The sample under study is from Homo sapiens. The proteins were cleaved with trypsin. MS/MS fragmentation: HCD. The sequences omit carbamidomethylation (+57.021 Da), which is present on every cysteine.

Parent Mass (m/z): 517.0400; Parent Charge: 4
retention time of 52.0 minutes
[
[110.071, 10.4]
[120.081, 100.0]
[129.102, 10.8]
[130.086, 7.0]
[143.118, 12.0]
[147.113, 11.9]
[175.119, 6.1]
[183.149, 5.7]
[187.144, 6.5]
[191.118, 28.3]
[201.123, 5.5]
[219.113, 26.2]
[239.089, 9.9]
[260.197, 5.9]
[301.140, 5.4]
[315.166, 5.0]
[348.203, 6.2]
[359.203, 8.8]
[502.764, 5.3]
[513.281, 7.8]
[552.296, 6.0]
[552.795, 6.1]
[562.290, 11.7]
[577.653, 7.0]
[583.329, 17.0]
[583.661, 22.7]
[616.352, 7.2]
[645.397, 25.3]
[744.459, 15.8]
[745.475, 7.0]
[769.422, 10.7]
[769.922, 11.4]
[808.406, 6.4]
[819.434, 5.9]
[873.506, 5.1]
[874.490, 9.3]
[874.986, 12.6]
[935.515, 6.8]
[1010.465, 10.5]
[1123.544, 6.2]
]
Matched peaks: y1+ +K = 147.11; y2+ +I = 260.20; y3++ +L = 187.14; y6+ +GTN = 645.40; y7+ +V = 744.46; y8+ +E = 873.51; y14++ = 769.42; y14+++ = 513.28; y16++ +PL = 874.49; y16+++ = 583.33; y17+++ +V = 616.35; b2+ +FA = 219.11; y1-H2O+ = 129.10; y1-NH3+ = 130.09; b10-NH3++ = 552.80; a2+ = 191.12; int(PLH) = 348.20; immonium H = 110.07; immonium F = 120.08; y16+++ 13C = 583.66; y14++ 13C = 769.92; y16++ 13C = 874.99
Proposed peptide: FAVPLHVDKNAEVGTNLIK
ID confidence: 99%
Mass error: -2.8 ppm
Matched intensity: 74%
Backbone bonds with an ion: 9 of 18
From protein: Beta,beta-carotene 15,15'-dioxygenase (BCO1, Q9HAY6)
Protein's organism: Homo sapiens
Neutral mass: 2064.131 Da
Stretches of unproven order: F1-A2, P4-L5, H6-A11, G14-N16